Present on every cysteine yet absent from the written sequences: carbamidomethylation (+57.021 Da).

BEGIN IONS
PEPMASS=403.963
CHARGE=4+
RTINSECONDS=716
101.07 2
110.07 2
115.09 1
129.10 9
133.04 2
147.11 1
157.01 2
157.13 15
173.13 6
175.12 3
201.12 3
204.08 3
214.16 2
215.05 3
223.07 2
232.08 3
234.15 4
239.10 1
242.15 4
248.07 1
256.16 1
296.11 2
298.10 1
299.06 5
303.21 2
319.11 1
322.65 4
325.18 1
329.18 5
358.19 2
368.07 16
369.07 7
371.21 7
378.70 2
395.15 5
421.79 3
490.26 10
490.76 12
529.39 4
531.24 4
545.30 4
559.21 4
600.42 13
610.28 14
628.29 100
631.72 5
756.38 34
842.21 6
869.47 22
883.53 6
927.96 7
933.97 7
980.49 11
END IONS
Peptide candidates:
#1 AIACSLQIKPCHSK (confidence 99%)
Modified residues: only the fixed ones
Formula: C68H117N21O20S2
Theoretical neutral mass: 1611.8225 Da
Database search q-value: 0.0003
Order not shown by the fragments: A1-A3, C4-Q7
Peak assignments:
mz,ion
628.29,y5
869.47,y7
157.13,a2
610.28,y5-H2O
490.76,y8-NH3 2+
980.49,y8-NH3
490.26,y8-H2O 2+
129.10,y1-H2O
371.21,y3
173.13,SL-CO internal
329.18,SLQ internal
395.15,PCH internal
531.24,y4
242.15,LQ internal
234.15,y2
201.12,SL internal
204.08,AC-CO internal
232.08,AC internal
378.70,y6 2+
214.16,LQ-CO internal
110.07,Imm-H
101.07,Imm-Q
133.04,Imm-C(cam)
319.11,ACS internal
256.16,b3
248.07,CS internal
147.11,y1
298.10,CH internal

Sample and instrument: Enzyme: trypsin.